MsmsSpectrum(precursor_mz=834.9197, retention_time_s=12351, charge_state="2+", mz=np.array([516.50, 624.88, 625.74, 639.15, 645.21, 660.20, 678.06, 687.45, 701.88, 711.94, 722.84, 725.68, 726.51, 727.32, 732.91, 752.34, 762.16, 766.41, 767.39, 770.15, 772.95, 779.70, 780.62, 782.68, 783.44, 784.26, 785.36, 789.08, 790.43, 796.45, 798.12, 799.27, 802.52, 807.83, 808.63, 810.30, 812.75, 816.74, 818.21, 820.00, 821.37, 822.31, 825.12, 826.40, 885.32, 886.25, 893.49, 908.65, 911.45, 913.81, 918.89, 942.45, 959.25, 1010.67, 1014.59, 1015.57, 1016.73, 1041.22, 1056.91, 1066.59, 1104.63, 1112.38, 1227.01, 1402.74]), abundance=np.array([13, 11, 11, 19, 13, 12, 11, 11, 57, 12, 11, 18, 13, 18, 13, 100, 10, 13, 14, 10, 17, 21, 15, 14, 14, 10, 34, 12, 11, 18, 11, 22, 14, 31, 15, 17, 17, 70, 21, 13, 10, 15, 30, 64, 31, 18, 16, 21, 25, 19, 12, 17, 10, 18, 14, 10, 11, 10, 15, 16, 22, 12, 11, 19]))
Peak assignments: 727.32 [b5] | 942.45 [y8] | 1014.59 [b8] | 1015.57 [b8 isotope] | 1402.74 [b11]
Candidate: [TMT6plex]-TPAEVVSTC[Carbamidomethyl]DITF
Posterior probability: 0.90
Formula: C70[13C]4H118N15[15N]O25S | Intensity explained: 6% | Observed mass: 1667.825 Da | Residues the ladder does not order: T1-V5, V6-T8, C9-I11, T12-F13

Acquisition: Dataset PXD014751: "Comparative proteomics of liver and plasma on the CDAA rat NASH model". The sample comes from Rattus norvegicus. The sample: strain: Han Wistar (RjHan:WI); time: 12 weeks on diet; diet: CDAA and CSAA animals mixed in one TMT plex. Protease for the digest: trypsin. The fragmentation method was CID, and the measurements were made on Orbitrap Fusion Lumos. Fragment m/z values are accurate only to about 0.5.